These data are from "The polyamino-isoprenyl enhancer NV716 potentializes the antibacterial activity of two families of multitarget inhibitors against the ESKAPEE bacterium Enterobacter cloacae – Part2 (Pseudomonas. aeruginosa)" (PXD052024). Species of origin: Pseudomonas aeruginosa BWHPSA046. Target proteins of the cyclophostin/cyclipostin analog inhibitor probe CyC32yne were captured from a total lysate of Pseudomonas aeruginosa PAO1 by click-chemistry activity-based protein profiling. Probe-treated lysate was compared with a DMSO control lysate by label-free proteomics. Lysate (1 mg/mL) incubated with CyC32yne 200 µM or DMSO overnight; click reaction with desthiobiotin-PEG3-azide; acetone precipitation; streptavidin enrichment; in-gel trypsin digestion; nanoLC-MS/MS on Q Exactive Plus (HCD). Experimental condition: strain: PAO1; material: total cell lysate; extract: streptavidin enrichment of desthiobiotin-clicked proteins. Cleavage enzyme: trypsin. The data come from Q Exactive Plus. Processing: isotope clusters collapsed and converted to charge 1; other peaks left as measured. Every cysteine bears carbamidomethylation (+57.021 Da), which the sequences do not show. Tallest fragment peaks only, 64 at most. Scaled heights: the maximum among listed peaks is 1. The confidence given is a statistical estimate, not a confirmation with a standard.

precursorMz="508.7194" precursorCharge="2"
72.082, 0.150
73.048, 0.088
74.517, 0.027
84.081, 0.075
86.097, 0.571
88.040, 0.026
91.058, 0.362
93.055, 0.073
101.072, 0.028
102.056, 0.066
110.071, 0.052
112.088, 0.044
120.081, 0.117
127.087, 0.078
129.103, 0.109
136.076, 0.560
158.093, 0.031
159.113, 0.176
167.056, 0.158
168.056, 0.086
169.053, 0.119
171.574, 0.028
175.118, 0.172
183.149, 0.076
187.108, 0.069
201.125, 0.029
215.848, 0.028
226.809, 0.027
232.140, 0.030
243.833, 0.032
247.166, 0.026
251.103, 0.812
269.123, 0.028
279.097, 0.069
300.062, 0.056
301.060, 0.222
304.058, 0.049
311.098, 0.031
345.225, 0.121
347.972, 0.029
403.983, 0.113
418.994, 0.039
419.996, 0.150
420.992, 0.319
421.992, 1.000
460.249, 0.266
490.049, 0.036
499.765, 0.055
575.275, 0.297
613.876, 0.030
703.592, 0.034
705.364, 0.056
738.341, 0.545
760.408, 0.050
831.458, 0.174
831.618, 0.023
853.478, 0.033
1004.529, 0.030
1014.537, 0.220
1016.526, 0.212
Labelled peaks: 175.118 y1, 232.140 y2, 345.225 y3, 460.249 y4, 575.275 y5, 738.341 y6, 279.097 b2, 158.093 y1-NH3, 88.040 a1, 251.103 a2, 86.097 imm L/I, 112.088 imm R-NH3, 136.076 imm Y
Call: DYYDDIGR
Match confidence: 0.99
Formula: C44H61N11O17 | Precursor mass error: -0.4 ppm | Explained intensity: 41% | Bond coverage: 6 of 7 | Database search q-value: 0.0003 | From protein: DNA ligase (ligA, Q9I3I4) | Location: 280-287 | Species: Pseudomonas aeruginosa | Precursor neutral mass: 1015.424 Da | Residues the ladder does not order: D1-Y2